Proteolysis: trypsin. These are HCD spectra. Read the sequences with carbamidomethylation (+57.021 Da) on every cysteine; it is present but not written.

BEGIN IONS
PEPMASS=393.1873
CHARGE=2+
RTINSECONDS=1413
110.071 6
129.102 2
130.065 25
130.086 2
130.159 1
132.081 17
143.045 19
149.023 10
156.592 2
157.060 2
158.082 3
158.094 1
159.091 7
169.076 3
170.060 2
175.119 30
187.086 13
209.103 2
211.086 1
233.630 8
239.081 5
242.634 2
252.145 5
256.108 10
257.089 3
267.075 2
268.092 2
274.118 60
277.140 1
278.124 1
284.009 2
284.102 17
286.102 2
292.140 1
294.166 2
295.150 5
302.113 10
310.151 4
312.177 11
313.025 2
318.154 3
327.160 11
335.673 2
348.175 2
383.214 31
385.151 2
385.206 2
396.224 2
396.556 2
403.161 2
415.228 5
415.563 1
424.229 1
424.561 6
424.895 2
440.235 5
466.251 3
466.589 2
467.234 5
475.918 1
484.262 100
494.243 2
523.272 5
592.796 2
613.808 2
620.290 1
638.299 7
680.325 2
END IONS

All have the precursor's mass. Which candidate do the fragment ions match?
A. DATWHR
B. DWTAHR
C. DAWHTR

The answer is B.

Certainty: confident, 98%
Peak labels: immonium H 110.071 | y1-17 158.094 | immonium W 159.091 | y1 175.119 | int AH 209.103 | y4-18^2+ 233.630 | y4^2+ 242.634 | a2 274.118 | b2-18 284.102 | int TAH-18 292.140 | y2-18 294.166 | y2-17 295.150 | b2 302.113 | int TAH 310.151 | y2 312.177 | y5-17^2+ 327.160 | y5^2+ 335.673 | y3 383.214 | b3-18 385.151 | b3 403.161 | y4-18 466.251 | y4-17 467.234 | y4 484.262